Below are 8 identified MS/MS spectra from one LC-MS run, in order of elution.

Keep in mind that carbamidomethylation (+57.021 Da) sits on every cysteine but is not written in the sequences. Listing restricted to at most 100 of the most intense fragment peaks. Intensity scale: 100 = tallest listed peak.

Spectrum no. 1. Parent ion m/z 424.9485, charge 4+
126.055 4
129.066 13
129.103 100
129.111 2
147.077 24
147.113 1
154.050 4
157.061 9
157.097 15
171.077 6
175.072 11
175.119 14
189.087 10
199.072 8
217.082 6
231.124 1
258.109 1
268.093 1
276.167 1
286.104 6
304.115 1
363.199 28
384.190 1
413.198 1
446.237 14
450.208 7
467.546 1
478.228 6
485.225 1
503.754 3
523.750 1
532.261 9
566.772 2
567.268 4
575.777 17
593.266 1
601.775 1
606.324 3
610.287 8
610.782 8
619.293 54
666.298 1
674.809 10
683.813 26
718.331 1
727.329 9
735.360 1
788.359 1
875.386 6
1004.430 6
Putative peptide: GVSSESSGDREKDSTR [almost certain, 99%]
Taxon: Homo sapiens
Ion assignments: a2 (129.103); y11^2+ (619.293); y3 (363.199); y12^2+ (683.813); int(SS-CO) (147.077); y10^2+ (575.777); b2 (157.097); y7^2+ (446.237); y1 (175.119); int(SS) (175.072); int(ST) (189.087); y12-H2O^2+ (674.809); int(SS-H2O) (157.061); y9^2+ (532.261); y13^2+ (727.329); int(SE-H2O) (199.072); y11-NH3^2+ (610.782); b12^2+ (610.287); int(SSE-H2O) (286.104); int(SE) (217.082); y4 (478.228); int(ST-H2O) (171.077); y10-NH3^2+ (567.268); y5 (606.324); y8^2+ (503.754); y10-H2O^2+ (566.772); y6 (735.360); b12-NH3^2+ (601.775); y10^3+ (384.190); y6-NH3 (718.331); y2 (276.167); int(SSE) (304.115); y9-NH3^2+ (523.750); y13^3+ (485.225); y11^3+ (413.198)

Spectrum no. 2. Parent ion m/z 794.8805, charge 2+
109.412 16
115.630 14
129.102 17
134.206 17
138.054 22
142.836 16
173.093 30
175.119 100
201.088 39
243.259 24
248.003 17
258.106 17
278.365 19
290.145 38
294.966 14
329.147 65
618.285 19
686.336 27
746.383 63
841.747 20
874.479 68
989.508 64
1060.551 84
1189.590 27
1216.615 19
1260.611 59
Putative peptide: AEQAEADKKQAEDR [almost certain, 99%]
Taxon: Homo sapiens
Ion assignments: y1 (175.119); y9 (1060.551); y7 (874.479); b3 (329.147); y8 (989.508); y6 (746.383); y11 (1260.611); b2 (201.088); y2 (290.145); a2 (173.093); y12-NH3^2+ (686.336); y10 (1189.590); y5 (618.285)

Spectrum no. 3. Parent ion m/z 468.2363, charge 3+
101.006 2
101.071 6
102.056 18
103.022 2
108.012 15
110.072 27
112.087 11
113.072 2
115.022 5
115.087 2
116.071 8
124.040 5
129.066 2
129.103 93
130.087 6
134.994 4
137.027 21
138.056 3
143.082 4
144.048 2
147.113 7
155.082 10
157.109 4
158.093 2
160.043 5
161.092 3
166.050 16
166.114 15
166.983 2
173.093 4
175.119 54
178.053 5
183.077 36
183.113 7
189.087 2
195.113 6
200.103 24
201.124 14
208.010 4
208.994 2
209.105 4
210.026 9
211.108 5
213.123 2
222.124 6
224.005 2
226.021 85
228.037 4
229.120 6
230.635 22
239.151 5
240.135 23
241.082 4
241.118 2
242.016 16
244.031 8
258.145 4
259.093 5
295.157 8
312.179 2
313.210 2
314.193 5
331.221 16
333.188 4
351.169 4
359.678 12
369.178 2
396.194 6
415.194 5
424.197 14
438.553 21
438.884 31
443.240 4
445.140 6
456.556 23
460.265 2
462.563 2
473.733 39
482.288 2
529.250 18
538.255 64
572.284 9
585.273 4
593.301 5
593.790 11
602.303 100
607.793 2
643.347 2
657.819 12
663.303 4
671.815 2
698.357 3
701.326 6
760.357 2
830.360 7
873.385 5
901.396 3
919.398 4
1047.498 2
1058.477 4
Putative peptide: AQKEVEEEERR [almost certain, 99%]
Taxon: Homo sapiens
Ion assignments: y9^2+ (602.303); y8^2+ (538.255); y1 (175.119); y7^2+ (473.733); b2-NH3 (183.077); b2 (200.103); int(KE-H2O) (240.135); y3^2+ (230.635); imm(E) (102.056); y8-H2O^2+ (529.250); y2 (331.221); y2^2+ (166.114); y6^2+ (424.197); int(EV-CO) (201.124); y5^2+ (359.678); y10-NH3^2+ (657.819); imm(R-NH3) (112.087); y9-NH3^2+ (593.790); y4-NH3 (572.284); y4^2+ (295.157); y6-NH3 (830.360); int(EV) (229.120); y3-NH3^2+ (222.124); y5-NH3 (701.326); imm(Q) (101.071); y9-H2O^2+ (593.301); int(EV-H2O) (211.108); y2-NH3 (314.193); y6-H2O^2+ (415.194); int(EE) (259.093); y1-H2O (157.109); y3-NH3 (443.240); int(EE-H2O) (241.082); y5-NH3^2+ (351.169); y8-NH3 (1058.477); int(KE) (258.145); y1-NH3 (158.093); y3 (460.265); prec-NH3^3+ (462.563); y2-H2O (313.210)

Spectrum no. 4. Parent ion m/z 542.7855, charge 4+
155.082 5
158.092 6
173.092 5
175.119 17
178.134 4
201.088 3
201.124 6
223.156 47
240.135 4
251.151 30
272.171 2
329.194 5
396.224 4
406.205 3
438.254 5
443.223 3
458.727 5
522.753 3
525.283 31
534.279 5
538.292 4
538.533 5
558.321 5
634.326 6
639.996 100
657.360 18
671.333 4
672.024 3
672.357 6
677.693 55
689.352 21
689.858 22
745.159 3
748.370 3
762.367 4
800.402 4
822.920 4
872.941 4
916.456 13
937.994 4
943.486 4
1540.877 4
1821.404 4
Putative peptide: HLGAQQRPAHRPGPATSSSGR [highly likely, 90%]
Taxon: Homo sapiens
Ion assignments: y19^3+ (639.996); y20^3+ (677.693); a2 (223.156); b2 (251.151); y14^2+ isotope (689.858); y14^2+ (689.352); y1 (175.119); y10 (916.456); y1-NH3 (158.092); y10^2+ (458.727); int(PG) (155.082); prec-NH3^4+ (538.533); int(AT) (173.092); prec-H2O^4+ (538.292); b7^2+ (396.224); y16-NH3^2+ (822.920); y8 (762.367); y4 (406.205)

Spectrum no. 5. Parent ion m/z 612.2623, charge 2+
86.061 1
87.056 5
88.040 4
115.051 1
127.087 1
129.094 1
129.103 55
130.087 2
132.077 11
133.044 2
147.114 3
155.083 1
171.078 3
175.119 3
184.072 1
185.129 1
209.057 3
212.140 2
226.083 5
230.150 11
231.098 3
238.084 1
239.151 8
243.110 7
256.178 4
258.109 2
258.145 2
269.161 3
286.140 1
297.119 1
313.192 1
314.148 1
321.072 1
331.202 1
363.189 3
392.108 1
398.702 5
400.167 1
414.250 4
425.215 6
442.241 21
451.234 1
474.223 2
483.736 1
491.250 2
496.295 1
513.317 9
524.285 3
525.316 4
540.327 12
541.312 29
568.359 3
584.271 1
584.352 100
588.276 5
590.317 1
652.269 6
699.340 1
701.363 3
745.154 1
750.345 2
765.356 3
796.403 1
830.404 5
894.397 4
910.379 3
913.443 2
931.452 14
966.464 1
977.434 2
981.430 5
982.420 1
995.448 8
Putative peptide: NQACCVQSEK [highly likely, 90%]
Taxon: Homo sapiens
Ion assignments: y1-H2O (129.103); b2 (243.110); a1 (87.056); b2-NH3 (226.083); y3 (363.189); y7 (910.379); y1 (147.114); y4-NH3 (474.223); y4 (491.250); y2-H2O (258.145); y6 (750.345); imm(C(cam)) (133.044); y1-NH3 (130.087); b3-NH3 (297.119); y5 (590.317); b3 (314.148)

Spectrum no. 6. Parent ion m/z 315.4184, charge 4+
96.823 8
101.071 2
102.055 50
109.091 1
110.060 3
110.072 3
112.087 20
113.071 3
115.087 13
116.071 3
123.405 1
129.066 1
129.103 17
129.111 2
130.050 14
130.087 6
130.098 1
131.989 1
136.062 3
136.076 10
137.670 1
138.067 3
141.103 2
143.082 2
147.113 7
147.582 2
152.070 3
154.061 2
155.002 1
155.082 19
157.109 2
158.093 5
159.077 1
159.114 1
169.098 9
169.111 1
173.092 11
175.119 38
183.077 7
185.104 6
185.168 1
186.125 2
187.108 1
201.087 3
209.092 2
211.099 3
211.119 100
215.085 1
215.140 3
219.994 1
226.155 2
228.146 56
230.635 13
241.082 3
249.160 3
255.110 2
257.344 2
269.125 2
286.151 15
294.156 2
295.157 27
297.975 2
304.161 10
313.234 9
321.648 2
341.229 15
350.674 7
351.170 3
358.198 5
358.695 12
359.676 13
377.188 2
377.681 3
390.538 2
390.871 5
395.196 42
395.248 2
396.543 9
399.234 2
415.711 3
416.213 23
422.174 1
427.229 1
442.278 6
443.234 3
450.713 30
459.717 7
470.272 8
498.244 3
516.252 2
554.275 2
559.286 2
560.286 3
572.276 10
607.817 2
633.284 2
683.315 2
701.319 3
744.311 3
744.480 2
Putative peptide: ARLEAEERER [almost certain, 99%]
Taxon: Homo sapiens
Ion assignments: b2-NH3 (211.119); b2 (228.146); imm(E) (102.055); y6^2+ (395.196); y1 (175.119); y7-H2O^2+ (450.713); y4^2+ (295.157); imm(R-NH3) (112.087); y2-H2O (286.151); b3 (341.229); y5^2+ (359.676); y3^2+ (230.635); int(EA-CO) (173.092); y4-NH3 (572.276); y2 (304.161); y9^3+ (396.543); a3 (313.234); b4 (470.272); y5-H2O^2+ (350.674); int(EA-H2O) (183.077); y7^2+ (459.717); a4 (442.278); y1-NH3 (158.093); y3-NH3 (443.234); int(EA) (201.087); y5-NH3 (701.319); int(RLE) (399.234); y8^2+ (516.252); y1-H2O (157.109)

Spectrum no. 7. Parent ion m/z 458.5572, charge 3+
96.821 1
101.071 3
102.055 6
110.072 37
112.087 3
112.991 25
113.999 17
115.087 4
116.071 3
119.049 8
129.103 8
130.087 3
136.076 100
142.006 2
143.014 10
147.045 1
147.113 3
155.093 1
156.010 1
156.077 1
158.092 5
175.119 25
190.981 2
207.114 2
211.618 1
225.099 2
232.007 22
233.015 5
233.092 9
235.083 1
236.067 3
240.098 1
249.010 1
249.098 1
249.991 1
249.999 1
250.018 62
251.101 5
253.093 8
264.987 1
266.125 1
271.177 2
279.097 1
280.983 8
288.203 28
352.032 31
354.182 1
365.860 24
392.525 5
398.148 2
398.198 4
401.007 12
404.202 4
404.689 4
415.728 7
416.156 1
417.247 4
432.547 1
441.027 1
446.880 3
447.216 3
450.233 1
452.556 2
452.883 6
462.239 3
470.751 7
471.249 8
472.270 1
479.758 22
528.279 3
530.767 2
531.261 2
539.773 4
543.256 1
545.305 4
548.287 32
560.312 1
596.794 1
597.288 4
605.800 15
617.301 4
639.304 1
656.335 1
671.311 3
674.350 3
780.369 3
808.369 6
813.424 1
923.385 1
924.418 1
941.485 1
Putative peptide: YDHQREQELR [almost certain, 99%]
Taxon: Homo sapiens
Ion assignments: imm(Y) (136.076); imm(H) (110.072); y8^2+ (548.287); y2 (288.203); y1 (175.119); y8^3+ (365.860); y7^2+ (479.758); y9^2+ (605.800); int(DH) (253.093); y7-NH3^2+ (471.249); y7-H2O^2+ (470.751); y6^2+ (415.728); prec-NH3^3+ (452.883); imm(E) (102.055); y1-NH3 (158.092); a2 (251.101); y8-NH3^2+ (539.773); y9-NH3^2+ (597.288); y4 (545.305); y9^3+ (404.202); y3 (417.247); y5 (674.350); imm(R-NH3) (112.087); imm(Q) (101.071); y4-NH3 (528.279); prec-H2O^3+ (452.556); y2-NH3 (271.177); int(DH-CO) (225.099); b3-H2O (398.148); b2 (279.097); y7-NH3 (941.485); y9-H2O^2+ (596.794); b3 (416.156); int(HQ) (266.125); y6-NH3 (813.424); y5-H2O (656.335); int(REQE) (543.256)

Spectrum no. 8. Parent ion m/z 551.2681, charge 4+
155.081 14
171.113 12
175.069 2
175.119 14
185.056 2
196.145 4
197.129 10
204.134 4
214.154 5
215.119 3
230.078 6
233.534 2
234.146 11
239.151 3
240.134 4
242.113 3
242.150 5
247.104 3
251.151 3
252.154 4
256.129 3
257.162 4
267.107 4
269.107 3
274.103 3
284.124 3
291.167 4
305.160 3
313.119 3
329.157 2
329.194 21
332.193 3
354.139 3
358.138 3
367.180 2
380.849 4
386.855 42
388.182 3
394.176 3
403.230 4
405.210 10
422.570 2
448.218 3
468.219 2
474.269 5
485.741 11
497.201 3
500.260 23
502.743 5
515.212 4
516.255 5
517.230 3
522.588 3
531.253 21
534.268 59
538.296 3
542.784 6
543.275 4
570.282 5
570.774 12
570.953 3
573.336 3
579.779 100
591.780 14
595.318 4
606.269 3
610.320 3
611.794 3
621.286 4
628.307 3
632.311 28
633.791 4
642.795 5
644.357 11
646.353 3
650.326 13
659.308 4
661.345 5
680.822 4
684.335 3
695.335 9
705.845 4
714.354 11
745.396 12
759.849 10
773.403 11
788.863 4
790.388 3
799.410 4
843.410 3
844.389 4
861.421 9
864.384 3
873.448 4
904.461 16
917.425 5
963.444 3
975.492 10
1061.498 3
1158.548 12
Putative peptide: KQIQESEHMKVENSENGSK [highly likely, 90%]
Taxon: Homo sapiens
Ion assignments: y2 (234.146); y4 (405.210); b11-NH3^2+ (661.345); y3 (291.167); b2-NH3 (240.134); y6 (621.286); b2 (257.162); y5-NH3 (517.230); y8 (864.384); y9 (963.444); b5-NH3 (610.320); y4-NH3 (388.182); y11^2+ (611.794); b2-H2O (239.151)

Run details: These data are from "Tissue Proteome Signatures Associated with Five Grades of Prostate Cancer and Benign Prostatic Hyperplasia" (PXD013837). Sample source (organism): Homo sapiens. The sample: material: prostate tissue; clinical group: benign prostatic hyperplasia. Proteolytic enzyme: trypsin. MS/MS on Q Exactive, fragmentation by HCD.